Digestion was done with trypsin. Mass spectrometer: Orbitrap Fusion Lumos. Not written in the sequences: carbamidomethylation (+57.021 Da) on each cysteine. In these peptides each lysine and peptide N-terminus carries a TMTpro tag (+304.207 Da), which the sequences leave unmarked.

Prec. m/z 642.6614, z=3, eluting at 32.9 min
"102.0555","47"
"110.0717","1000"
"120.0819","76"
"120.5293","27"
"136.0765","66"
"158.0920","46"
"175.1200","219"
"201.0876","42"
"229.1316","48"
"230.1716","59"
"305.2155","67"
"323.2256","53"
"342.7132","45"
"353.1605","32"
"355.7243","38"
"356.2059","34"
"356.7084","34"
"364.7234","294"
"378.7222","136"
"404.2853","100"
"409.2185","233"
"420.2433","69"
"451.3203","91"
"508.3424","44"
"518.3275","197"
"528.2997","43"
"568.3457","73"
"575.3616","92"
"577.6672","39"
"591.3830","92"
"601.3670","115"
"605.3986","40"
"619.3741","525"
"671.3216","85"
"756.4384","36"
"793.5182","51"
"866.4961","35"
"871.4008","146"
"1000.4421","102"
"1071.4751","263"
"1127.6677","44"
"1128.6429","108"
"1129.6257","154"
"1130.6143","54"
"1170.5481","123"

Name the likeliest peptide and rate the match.
VNTHVAEAEFDYAR (high, 99%)

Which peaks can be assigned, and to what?
102.0555 is E immonium, 110.0717 is H immonium, 120.0819 is F immonium, 136.0765 is Y immonium, 158.0920 is y(1)-NH3, 175.1200 is y(1), 201.0876 is internal AE, 229.1316 is y(2)-NH3, 305.2155 is cleaved tag, 353.1605 is internal NTH, 378.7222 is b(4)++, 404.2853 is b(1), 409.2185 is y(3), 518.3275 is b(2), 528.2997 is b(7)++, 591.3830 is a(3), 601.3670 is b(3)-H2O, 619.3741 is b(3), 671.3216 is y(5), 756.4384 is b(4), 871.4008 is y(7), 1000.4421 is y(8), 1071.4751 is y(9), 1170.5481 is y(10)

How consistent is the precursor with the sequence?
Calc. m/z 642.6607, error +1.0 ppm.

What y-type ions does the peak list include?
y1, y3, y5, y7, y8, y9 and y10.

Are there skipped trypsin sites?
None were missed.